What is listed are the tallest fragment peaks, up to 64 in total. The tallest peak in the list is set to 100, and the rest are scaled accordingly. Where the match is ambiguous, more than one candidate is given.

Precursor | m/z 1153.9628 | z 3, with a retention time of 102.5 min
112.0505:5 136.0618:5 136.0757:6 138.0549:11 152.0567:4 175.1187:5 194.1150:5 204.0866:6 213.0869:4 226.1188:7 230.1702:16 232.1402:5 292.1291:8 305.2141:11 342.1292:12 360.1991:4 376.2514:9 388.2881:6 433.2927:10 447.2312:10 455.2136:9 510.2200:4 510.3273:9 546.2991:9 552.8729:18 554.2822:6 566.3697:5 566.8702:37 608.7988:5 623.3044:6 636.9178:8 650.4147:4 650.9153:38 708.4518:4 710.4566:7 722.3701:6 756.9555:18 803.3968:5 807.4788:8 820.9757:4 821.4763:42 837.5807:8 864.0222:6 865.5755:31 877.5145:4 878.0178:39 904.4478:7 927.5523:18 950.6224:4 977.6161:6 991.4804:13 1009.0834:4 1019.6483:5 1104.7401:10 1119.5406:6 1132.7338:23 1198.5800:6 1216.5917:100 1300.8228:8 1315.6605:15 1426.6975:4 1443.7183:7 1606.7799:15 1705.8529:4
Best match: [TMTpro]-AGK[TMTpro]PGLPAPDELVYQVPQSTQEVSGAGR
Match confidence: 99%
Competing matches: n/a
Modified residues: a TMTpro tag on the N-terminus and a TMTpro tag on K3
Formula: C140[13C]14H249N37[15N]4O48
Calculated monoisotopic mass: 3458.8655 Da
Precursor mass error: +0.3 ppm
Share of listed intensity explained: 81%
Cleavages seen: 21 of 27
Precursor neutral mass: 3458.867 Da
Order taken from the database: G2-K3, P4-G5, P7-A8, P9-D10, Q21-E22, G25-A26
Peak labels: 136.08 = Imm-Y, 175.12 = y1, 213.09 = internal-PD, 226.12 = internal-PQ, 232.14 = y2, 292.13 = internal-YQ, 305.21 = cleaved tag, 342.13 = internal-PDE, 360.20 = y4, 376.25 = b1, 433.29 = b3^2, 447.23 = y5, 455.21 = internal-PDEL, 510.22 = internal-PAPDE, 510.33 = b5^2, 546.30 = y6, 554.28 = internal-PDELV, 566.87 = b6^2, 608.80 = y12^2, 623.30 = internal-PAPDEL, 650.92 = b8^2, 756.96 = b10^2, 803.40 = y8, 821.48 = b11^2, 837.58 = a3, 865.58 = b3, 878.02 = b12^2, 904.45 = y9, 927.55 = b13^2, 991.48 = y10, 1009.08 = b14^2, 1019.65 = b5, 1104.74 = a6, 1119.54 = y11, 1132.73 = b6, 1198.58 = y12-18, 1216.59 = y12, 1300.82 = b8, 1315.66 = y13, 1426.70 = y14-17, 1443.72 = y14, 1606.78 = y15, 1705.85 = y16

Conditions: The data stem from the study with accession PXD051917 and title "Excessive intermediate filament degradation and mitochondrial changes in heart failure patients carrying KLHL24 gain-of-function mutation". Biological source: Homo sapiens. The digest was prepared with trypsin. Instrument and fragmentation method: Orbitrap Exploris 480, HCD.